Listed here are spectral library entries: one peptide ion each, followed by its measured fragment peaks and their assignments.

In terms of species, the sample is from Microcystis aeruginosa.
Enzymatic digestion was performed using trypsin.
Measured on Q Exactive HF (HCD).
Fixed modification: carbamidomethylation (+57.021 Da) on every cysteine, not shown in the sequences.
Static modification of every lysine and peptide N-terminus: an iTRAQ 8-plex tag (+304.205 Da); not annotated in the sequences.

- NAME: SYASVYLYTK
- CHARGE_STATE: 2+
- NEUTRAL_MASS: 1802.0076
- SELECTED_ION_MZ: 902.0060
(101.088 46)
(129.102 44)
(136.076 301) "immonium Y"
(139.087 120)
(141.093 237)
(141.103 90)
(143.100 389)
(145.100 170)
(145.109 337)
(147.109 299)
(149.117 143)
(157.097 64)
(159.104 113)
(160.088 75)
(161.111 163)
(162.094 48)
(163.098 82)
(163.111 101)
(166.102 54)
(188.111 78)
(201.183 1000)
(203.184 501)
(205.190 237)
(219.193 484)
(221.194 205)
(223.201 106)
(233.130 52)
(305.209 233) "whole tag"
(316.167 57)
(334.178 63)
(362.228 78)
(374.231 215)
(376.245 184)
(388.243 59)
(392.241 211) "b1"
(404.275 65)
(406.258 44)
(418.293 62)
(434.253 66)
(451.315 406) "y1"
(468.273 27)
(527.310 85) "a2"
(537.294 79) "b2-18"
(552.363 197) "y2"
(555.304 166) "b2"
(598.354 36) "a3"
(609.376 107)
(626.343 201) "b3"
(695.364 157) "b4-18"
(713.375 277) "b4"
(715.430 133) "y3"
(784.444 59) "a5"
(794.428 137) "b5-18"
(812.443 208) "b5"
(828.504 63) "y4"
(882.475 43)
(947.507 27) "a6"
(975.502 242) "b6"
(991.569 74) "y5"
(1088.586 129) "b7"
(1251.644 47) "b8"
(1497.823 42)
(1498.810 145)
(1500.792 27)
Estimated probability: 0.99

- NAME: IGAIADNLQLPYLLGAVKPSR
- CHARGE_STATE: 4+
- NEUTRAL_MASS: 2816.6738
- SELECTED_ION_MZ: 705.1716
(101.071 394) "immonium Q"
(102.055 150)
(110.071 441)
(136.076 648) "immonium Y"
(139.087 116)
(141.093 373)
(141.102 134)
(143.100 410)
(145.100 281)
(145.110 231)
(147.109 532)
(159.092 256)
(160.088 266)
(163.098 231)
(163.111 247)
(166.101 152)
(175.119 635) "y1"
(183.149 253)
(201.183 933)
(203.183 499)
(205.191 149)
(211.145 273)
(214.155 151)
(219.193 538)
(221.193 426)
(223.200 133)
(233.128 768)
(242.150 254) "GAI internal"
(259.092 388)
(261.123 789)
(271.181 409)
(272.170 129)
(305.207 418)
(323.220 144)
(359.202 362) "y3"
(374.208 522) "LPY internal"
(379.234 161)
(418.292 752) "b1"
(420.237 116)
(440.276 263)
(451.315 871)
(475.315 151) "b2"
(509.816 442) "y7^2"
(536.817 279)
(546.353 1000) "b3"
(549.276 156)
(566.358 302) "y8^2"
(622.897 137) "y9^2"
(623.404 329)
(644.865 286)
(659.430 463) "b4"
(694.404 264)
(730.468 325) "b5"
(750.947 120)
(751.440 147)
(752.958 597) "y11^2"
(753.463 691) "y11^2 13C"
(783.963 401)
(809.500 120) "y12^2"
(845.499 356) "b6"
(959.531 587) "b7"
(1018.622 751) "y7"
(1131.712 328) "y8"
(1200.686 280) "b9"
Estimated probability: 0.99